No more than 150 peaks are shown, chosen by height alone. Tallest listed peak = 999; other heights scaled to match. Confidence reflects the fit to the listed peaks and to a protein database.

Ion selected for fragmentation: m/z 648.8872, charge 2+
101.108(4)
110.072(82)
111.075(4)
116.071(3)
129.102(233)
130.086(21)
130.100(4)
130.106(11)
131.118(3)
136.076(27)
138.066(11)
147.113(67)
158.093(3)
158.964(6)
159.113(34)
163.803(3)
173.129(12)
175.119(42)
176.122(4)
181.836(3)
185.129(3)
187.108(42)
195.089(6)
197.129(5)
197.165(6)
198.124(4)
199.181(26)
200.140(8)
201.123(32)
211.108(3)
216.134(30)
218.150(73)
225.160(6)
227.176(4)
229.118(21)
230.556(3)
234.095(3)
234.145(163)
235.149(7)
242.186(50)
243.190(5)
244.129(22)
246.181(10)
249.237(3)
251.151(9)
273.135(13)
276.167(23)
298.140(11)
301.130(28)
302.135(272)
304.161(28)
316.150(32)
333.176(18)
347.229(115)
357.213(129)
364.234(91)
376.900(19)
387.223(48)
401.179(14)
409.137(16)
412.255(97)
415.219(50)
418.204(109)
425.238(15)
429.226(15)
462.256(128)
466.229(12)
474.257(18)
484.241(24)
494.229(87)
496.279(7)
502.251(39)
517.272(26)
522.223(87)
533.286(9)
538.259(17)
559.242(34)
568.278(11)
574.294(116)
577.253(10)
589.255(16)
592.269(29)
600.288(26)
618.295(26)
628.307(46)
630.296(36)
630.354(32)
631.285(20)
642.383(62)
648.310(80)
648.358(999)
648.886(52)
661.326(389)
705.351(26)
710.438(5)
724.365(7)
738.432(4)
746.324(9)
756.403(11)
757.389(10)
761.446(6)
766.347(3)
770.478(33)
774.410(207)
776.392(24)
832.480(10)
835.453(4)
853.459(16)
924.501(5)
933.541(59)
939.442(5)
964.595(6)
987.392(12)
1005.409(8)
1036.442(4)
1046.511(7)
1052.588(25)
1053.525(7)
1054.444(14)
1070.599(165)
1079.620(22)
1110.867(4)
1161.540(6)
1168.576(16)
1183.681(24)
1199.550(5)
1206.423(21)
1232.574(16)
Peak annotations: 147.113 y_1, 218.150 y_2, 333.176 y_3, 642.383 y_6, 770.478 y_7, 933.541 y_8, 1070.599 y_9, 1183.681 y_10, 227.176 b_2, 364.234 b_3, 964.595 b_8, 1079.620 b_9, 129.102 y_1-H2O, 130.086 y_1-NH3, 200.140 y_2-H2O, 201.123 y_2-NH3, 316.150 y_3-NH3, 1052.588 y_9-H2O, 199.181 a_2, 648.886 p²⁺, 425.238 internal-PVID, 429.226 internal-HYK, 496.279 internal-PVIDA, 101.108 immonium K, 110.072 immonium H, 136.076 immonium Y, 111.075 immonium H isotope, 130.106 y_1-H2O isotope
Candidate peptides:
  LLHYKPVIDAK: 0.99
Modifications: none
Chemical formula: C62H101N15O15
Precursor error: -0.2 ppm
Bond coverage: 8 of 10
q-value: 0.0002

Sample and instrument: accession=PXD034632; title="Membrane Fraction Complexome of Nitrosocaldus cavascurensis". This sample is of Candidatus Nitrosocaldus cavascurensis origin. The study investigates the subunit composition of the archaeal ammonia monooxygenase (AMO) complex using blue-native PAGE complexome profiling of membrane protein complexes. This dataset covers the thermophilic ammonia-oxidizing archaeon Nitrosocaldus cavascurensis, grown as a bioreactor batch culture; selected gel bands from one membrane preparation were analysed by mass spectrometry. Sample conditions: material: cell membrane fraction; medium: freshwater medium with 1 mM ammonium chloride and 1 mM pyruvate; setting: bioreactor batch culture at 68 °C, pH 7.0; extract: n-dodecyl-beta-D-maltoside solubilized membrane proteins, blue-native PAGE gel bands. Digestion enzyme: trypsin. Instrument for these spectra: Q Exactive HF. The software merged each recognised isotope cluster into one peak at charge 1.